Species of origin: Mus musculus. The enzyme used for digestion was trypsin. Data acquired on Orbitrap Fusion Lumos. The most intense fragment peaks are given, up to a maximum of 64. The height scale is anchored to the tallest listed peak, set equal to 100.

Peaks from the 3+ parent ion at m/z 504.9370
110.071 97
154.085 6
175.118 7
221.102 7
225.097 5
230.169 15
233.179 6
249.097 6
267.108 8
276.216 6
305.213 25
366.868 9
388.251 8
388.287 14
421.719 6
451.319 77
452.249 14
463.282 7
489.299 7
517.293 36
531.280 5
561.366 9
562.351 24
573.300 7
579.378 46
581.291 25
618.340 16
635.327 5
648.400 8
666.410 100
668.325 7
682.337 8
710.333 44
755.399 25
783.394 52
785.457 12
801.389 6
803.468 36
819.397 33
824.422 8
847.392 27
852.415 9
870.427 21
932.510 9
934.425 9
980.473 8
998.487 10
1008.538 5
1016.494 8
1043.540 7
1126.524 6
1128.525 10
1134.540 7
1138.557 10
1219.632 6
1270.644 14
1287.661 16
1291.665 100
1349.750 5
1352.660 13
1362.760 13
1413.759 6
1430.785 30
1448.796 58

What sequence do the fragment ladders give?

The neutral mass of the precursor (m/z 504.9370, 3+) is 1511.789 Da.

y series, reading in from the C-terminus, initial value water plus a proton (19.018):
y1 451.319: +432.301 = K(+304.21)
y2 579.378: +128.059 = Q
y3 666.410: +87.032 = S
y4 803.468: +137.058 = H
y5 932.510: +129.042 = E
Taking the last y ion from MH+ leaves 580.29 = a gap that could be E + M(+15.99), after taking off the terminal +304.21

The b series is read from the N-terminus and starts from a proton (1.007):
b1 452.249: +451.242 = M(+15.99) with the terminal +304.21
b2 581.291: +129.042 = E
b3 710.333: +129.042 = E
b4 847.392: +137.059 = H
b5 934.425: +87.033 = S
Last b ion to MH+ minus water: 560.36 = a gap that could be K(+304.21) + Q

Sequence matched: [TMTpro]-M[Oxidation]EEHSQK[TMTpro] (theoretical mass 1511.790 Da).

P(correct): 0.99
Marked peaks: 110.071 imm H; 225.097 HS internal; 249.097 EH-18 internal; 267.108 EH internal; 305.213 tag ion; 451.319 y1; 452.249 b1; 517.293 b2-64; 531.280 y6^2+; 561.366 y2-18; 562.351 y2-17; 579.378 y2; 581.291 b2; 648.400 y3-18; 666.410 y3; 682.337 a3; 710.333 b3; 783.394 b4-64; 785.457 y4-18; 803.468 y4; 819.397 a4; 847.392 b4; 870.427 b5-64; 932.510 y5; 934.425 b5; 998.487 b6-64; 1043.540 y6-18